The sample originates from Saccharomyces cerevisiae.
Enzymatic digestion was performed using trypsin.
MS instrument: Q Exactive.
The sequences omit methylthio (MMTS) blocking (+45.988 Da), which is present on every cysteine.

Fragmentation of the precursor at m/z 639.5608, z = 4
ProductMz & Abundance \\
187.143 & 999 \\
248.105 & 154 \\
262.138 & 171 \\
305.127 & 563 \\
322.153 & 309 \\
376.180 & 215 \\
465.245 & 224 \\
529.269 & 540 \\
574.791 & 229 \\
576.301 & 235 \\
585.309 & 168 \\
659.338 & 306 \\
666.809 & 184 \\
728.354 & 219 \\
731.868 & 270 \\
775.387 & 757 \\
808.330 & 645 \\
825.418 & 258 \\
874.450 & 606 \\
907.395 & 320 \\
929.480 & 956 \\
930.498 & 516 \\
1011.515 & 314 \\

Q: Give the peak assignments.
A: 262.138 -> y2, 376.180 -> y3, 576.301 -> y5, 775.387 -> y7, 874.450 -> y8, 1011.515 -> y9, 574.791 -> y10^2, 731.868 -> y13^2, 659.338 -> b6, 808.330 -> b7, 907.395 -> b8, 666.809 -> y12-NH3^2

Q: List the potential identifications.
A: KNTSLDCVWISNHHVAQSLNDK, probability 99%

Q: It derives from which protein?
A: Protein DSE1 (DSE1, P40077), residues 316 to 337.

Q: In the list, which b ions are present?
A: b6, b7 and b8.

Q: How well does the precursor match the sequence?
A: Calculation gives m/z 639.5587, hence an error of +3.3 ppm.